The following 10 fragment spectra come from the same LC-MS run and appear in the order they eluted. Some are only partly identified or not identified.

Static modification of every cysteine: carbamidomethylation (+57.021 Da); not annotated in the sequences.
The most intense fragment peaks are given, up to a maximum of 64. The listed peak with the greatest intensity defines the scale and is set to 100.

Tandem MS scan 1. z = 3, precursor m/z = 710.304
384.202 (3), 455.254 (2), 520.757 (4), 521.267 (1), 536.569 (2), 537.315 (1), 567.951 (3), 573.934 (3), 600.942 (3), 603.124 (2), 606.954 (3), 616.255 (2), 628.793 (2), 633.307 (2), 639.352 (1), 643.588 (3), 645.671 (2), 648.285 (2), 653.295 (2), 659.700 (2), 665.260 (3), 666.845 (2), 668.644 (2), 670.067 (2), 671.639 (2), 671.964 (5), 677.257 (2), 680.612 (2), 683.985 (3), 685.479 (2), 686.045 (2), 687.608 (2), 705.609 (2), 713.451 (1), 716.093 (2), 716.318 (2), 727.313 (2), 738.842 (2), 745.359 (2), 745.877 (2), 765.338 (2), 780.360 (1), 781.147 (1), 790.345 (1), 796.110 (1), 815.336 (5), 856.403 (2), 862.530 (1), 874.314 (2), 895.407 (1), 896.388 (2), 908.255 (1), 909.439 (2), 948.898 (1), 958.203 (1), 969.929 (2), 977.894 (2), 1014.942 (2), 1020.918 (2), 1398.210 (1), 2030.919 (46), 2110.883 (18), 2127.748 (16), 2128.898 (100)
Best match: TNEQS[Phospho]PHSQIHHST[Phospho]PIR (very low); TNEQS[Phospho]PHSQIHHS[Phospho]TPIR (very low); T[Phospho]NEQSPHSQIHHST[Phospho]PIR (very low); T[Phospho]NEQSPHSQIHHS[Phospho]TPIR (very low)
Localization is not certain.
Identified fragments, taking the likeliest candidate:
2128.898,prec
520.757,y8++
745.359,y12++
653.295,y5
874.314,b7
977.894,b16++
948.898,y15-NH3++
790.345,y6

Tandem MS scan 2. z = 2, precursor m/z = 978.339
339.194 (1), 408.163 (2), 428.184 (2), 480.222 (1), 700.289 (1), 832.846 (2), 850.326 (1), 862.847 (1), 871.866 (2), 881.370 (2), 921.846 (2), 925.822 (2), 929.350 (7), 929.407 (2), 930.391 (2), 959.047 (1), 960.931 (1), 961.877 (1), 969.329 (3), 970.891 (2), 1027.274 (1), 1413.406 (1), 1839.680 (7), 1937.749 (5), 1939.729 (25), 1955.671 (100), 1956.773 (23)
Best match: GGHSSVSTESES[Phospho]SSFHS[Phospho]S (very low); GGHSSVSTESES[Phospho]SS[Phospho]FHSS (very low); GGHSSVSTESESSS[Phospho]FHS[Phospho]S (very low); GGHSSVSTESESS[Phospho]SFHS[Phospho]S (very low)
Localization is not certain.
Identified fragments, taking the likeliest candidate:
1955.671,prec
929.350,prec-H3PO4++
969.329,prec-H2O++
408.163,b5-H2O
925.822,b17++
929.407,b10
1413.406,y12-H2O
1027.274,y8

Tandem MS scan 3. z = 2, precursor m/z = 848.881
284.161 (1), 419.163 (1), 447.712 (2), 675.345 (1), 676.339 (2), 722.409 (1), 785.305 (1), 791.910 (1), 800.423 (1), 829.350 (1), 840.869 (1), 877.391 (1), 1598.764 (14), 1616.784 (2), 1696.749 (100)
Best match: VRGPVSGS[Phospho]PDSMNASR (low); VRGPVS[Phospho]GSPDSMNASR (very low)
Localization is not certain.
Identified fragments, taking the likeliest candidate:
1696.749,prec
877.391,y8

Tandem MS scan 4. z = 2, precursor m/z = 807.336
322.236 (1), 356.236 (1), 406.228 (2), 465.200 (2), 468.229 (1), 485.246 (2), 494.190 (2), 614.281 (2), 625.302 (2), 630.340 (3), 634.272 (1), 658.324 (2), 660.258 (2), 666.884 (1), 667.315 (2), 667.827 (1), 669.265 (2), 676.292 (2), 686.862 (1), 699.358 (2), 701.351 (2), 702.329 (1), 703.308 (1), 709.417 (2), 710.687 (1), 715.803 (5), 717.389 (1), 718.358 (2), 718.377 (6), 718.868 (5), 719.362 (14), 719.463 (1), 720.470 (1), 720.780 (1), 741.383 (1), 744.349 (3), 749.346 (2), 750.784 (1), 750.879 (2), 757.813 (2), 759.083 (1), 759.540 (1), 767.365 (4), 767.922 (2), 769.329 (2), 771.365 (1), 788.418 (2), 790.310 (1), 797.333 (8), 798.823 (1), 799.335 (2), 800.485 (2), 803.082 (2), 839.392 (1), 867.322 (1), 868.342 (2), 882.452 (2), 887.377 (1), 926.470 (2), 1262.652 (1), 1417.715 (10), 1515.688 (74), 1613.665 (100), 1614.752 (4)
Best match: IYRS[Phospho]QS[Phospho]PHYFR (high)
Modifications: phosphorylation on S4 and phosphorylation on S6; Matched intensity: 43%
Identified fragments:
1613.665,prec
719.362,y5
797.333,b6-H3PO4
630.340,b5-H3PO4
868.342,y6-H2O
660.258,y9-H2O++
485.246,y3
669.265,y9++
750.784,y10++
798.823,prec-NH3++
702.329,y5-NH3
468.229,y3-NH3

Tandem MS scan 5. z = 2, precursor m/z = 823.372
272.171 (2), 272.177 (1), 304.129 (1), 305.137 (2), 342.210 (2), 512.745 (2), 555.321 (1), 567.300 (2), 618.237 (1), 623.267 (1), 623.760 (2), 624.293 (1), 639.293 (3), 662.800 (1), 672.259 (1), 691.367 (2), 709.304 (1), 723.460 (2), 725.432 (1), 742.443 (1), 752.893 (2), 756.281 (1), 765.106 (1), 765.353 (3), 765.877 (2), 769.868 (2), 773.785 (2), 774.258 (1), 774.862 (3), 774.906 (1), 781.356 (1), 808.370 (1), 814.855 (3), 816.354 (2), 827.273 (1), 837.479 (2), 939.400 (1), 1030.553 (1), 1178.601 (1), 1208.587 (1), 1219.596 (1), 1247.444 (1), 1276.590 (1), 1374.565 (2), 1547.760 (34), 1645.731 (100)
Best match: SSFVSDNSLNRS[Phospho]PR (moderate); SSFVSDNS[Phospho]LNRSPR (very low)
Localization is not certain.
Identified fragments, taking the likeliest candidate:
1645.731,prec
814.855,prec-NH3++
1374.565,b12
272.171,y2
304.129,b3-H2O
623.267,b6
709.304,y5
1276.590,b12-H3PO4
662.800,y11++

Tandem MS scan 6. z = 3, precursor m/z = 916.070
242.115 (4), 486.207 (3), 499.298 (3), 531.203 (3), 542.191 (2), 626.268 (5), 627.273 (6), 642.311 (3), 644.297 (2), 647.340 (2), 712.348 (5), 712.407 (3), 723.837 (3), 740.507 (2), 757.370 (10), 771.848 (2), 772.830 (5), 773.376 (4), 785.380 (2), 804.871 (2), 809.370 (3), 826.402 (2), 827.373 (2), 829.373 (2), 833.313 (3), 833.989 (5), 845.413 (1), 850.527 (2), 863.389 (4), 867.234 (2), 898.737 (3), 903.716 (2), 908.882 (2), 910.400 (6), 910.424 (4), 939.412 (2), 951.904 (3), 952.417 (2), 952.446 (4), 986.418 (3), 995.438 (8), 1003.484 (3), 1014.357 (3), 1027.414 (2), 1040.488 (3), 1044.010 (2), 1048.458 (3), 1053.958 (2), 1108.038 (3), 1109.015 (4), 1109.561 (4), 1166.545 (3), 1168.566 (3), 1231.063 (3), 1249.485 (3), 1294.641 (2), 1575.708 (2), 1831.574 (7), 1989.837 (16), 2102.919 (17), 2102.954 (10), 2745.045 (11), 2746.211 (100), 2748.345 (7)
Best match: ASEENLLSSSSVPSADRDSS[Phospho]PTTNSK (very low); ASEENLLSSSSVPSADRDS[Phospho]SPTTNSK (very low); ASEENLLSSSS[Phospho]VPSADRDSSPTTNSK (very low)
Localization is not certain.
Identified fragments, taking the likeliest candidate:
2746.211,prec
2102.919,y20
1989.837,y19
757.370,b7
910.400,prec-NH3+++
626.268,b6-H2O
951.904,y18++
531.203,b5
986.418,y19-H2O++
647.340,y6
826.402,b8-H2O
827.373,b8-NH3

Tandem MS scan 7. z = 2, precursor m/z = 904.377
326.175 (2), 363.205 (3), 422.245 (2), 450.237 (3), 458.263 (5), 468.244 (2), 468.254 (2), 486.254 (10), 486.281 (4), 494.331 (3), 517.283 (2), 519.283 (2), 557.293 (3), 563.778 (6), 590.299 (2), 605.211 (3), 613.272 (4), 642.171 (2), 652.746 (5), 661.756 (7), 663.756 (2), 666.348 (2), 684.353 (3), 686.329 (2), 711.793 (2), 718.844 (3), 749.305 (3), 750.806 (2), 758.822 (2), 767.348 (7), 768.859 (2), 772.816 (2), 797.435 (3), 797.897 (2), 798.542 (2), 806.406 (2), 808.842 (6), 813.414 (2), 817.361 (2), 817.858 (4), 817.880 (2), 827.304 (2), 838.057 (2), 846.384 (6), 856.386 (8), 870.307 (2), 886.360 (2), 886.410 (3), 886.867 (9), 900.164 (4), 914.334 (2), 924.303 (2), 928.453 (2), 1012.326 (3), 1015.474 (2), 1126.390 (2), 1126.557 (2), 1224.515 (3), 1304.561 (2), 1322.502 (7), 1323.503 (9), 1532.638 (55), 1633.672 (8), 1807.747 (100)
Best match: SSTPLPTIS[Phospho]SS[Phospho]AENTR (very low); SSTPLPTIS[Phospho]S[Phospho]SAENTR (very low); SSTPLPTISS[Phospho]S[Phospho]AENTR (very low); SSTPLPTIS[Phospho]SSAENT[Phospho]R (very low)
Localization is not certain.
Identified fragments, taking the likeliest candidate:
1807.747,prec
1532.638,y13
486.254,b5
1323.503,y11 13C
1633.672,y14
661.756,y11++
1322.502,y11
808.842,y14-NH3++
458.263,a5
652.746,y11-H2O++
817.858,y14++ 13C
797.435,b8
684.353,b7
1224.515,y11-H3PO4
468.244,b5-H2O
827.304,y7-NH3
817.361,y14++
590.299,y5
666.348,b7-H2O

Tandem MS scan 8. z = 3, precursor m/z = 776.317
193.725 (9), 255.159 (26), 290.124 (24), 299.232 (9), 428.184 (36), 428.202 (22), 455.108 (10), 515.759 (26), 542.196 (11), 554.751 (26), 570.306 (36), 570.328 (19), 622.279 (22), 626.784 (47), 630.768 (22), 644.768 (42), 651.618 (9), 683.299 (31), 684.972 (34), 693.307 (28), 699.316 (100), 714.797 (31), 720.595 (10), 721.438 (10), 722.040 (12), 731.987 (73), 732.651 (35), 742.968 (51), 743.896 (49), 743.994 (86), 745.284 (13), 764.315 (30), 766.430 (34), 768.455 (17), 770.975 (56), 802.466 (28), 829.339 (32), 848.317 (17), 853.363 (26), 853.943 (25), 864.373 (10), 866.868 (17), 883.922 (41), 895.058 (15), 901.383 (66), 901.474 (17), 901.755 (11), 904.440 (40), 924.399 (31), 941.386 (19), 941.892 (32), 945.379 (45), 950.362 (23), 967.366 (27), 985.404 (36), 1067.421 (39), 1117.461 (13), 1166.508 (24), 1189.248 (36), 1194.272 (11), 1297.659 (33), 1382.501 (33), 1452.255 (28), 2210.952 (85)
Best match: GTEAS[Phospho]PPQNNSGSSS[Phospho]PVFTFR (low); GTEAS[Phospho]PPQNNSGSS[Phospho]SPVFTFR (very low); GTEAS[Phospho]PPQNNSGS[Phospho]SSPVFTFR (very low)
Localization is not certain.
Identified fragments, taking the likeliest candidate:
570.306,y4
428.184,b5-H3PO4
766.430,y6
683.299,y12++
622.279,b7-H3PO4
848.317,b8

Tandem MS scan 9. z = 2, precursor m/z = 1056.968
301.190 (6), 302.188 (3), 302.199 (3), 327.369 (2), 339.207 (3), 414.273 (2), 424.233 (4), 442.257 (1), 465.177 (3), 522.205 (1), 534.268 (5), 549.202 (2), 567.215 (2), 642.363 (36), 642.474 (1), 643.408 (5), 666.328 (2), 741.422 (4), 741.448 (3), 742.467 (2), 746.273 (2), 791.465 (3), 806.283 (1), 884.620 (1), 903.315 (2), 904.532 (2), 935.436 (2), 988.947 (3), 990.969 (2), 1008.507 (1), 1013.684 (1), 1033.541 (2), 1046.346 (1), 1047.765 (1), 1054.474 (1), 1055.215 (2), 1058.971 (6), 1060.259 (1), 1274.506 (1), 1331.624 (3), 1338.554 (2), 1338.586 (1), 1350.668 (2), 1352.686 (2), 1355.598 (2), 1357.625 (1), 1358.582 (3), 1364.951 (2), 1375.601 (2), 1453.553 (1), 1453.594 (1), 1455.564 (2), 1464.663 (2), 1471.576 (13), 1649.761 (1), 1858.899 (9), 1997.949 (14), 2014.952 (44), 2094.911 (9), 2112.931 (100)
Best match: SS[Phospho]PLGQNDNSEYVPMLPGK (low); S[Phospho]SPLGQNDNSEYVPMLPGK (very low)
Localization is not certain.
Identified fragments, taking the likeliest candidate:
2112.931,prec
642.363,y6
1471.576,b13
1858.899,y17
301.190,y3
741.422,y7
1331.624,y12-H2O
465.177,b4
414.273,y4
746.273,b7-H2O
1033.541,y9
666.328,b7-H3PO4
1274.506,b12-H3PO4
1453.553,b13-H2O
522.205,b5

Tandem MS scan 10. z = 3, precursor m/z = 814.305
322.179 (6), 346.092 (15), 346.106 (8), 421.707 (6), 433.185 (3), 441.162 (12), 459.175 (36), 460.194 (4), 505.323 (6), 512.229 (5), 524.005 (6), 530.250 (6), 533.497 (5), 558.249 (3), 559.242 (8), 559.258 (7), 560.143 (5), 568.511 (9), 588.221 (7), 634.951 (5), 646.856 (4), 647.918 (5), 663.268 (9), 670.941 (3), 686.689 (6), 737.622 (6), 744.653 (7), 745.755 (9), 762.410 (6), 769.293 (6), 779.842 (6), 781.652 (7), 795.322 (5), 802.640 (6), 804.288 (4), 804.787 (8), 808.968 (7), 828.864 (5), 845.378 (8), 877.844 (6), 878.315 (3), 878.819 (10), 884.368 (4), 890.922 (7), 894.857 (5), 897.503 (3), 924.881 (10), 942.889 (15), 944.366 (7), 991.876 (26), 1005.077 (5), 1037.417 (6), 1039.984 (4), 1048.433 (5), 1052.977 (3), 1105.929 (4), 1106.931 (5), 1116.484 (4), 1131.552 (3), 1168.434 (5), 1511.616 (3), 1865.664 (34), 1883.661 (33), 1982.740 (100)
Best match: DDDLVEFS[Phospho]DLES[Phospho]EDDERPR (high)
Modifications: phosphorylation on S8 and phosphorylation on S12; Matched intensity: 53%
Identified fragments:
1982.740,y15
459.175,b4
1865.664,y14-H2O
1883.661,y14
991.876,y15++
942.889,y15-H3PO4++
346.092,b3
441.162,b4-H2O
663.268,y10++
781.652,prec-H3PO4+++
737.622,y17+++
530.250,a5
1048.433,y16++
1105.929,y17++
804.288,y12++
558.249,b5

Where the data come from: The specimen is from Homo sapiens. Sample conditions: strain: HEK293T; material: cell lysate; extract: TiO2 phosphopeptide enrichment; genotype: GFP only (control). Protease used: trypsin.